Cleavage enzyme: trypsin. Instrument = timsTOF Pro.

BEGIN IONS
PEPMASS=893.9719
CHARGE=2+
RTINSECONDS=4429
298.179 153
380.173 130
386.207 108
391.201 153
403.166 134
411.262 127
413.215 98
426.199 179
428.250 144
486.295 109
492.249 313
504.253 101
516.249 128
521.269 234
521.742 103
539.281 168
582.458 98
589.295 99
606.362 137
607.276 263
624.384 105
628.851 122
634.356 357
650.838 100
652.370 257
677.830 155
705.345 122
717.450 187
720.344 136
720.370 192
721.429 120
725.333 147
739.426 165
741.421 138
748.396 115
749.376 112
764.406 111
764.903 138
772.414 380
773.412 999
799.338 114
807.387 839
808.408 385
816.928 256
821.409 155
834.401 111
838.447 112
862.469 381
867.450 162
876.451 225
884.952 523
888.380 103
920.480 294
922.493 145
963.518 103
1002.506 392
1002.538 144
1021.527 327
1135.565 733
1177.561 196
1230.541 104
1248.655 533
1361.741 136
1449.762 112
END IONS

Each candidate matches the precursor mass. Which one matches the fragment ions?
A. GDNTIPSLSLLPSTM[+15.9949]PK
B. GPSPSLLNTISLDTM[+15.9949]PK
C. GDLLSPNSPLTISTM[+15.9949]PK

Best fit: B
Tally of matched b and y ions: 2 for A, 16 for B and 2 for C.

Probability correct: 0.99
Identified fragments: 391.201 is y3, 492.249 is y4, 607.276 is y5, 720.370 is y6, 807.387 is y7, 920.480 is y8, 1021.527 is y9, 1135.565 is y10, 1248.655 is y11, 1361.741 is y12, 773.412 is y14++, 816.928 is y15++, 426.199 is b5, 539.281 is b6, 652.370 is b7, 867.450 is b9, 428.250 is y4-CH4SO, 764.406 is y14-H2O++, 764.903 is y14-NH3++, 808.408 is y15-NH3++, 521.269 is b6-H2O, 634.356 is b7-H2O, 748.396 is b8-H2O, 749.376 is b8-NH3, 963.518 is b10-NH3, 884.952 is parent-H2O++, 298.179 is int. PSL, 411.262 is int. PSLL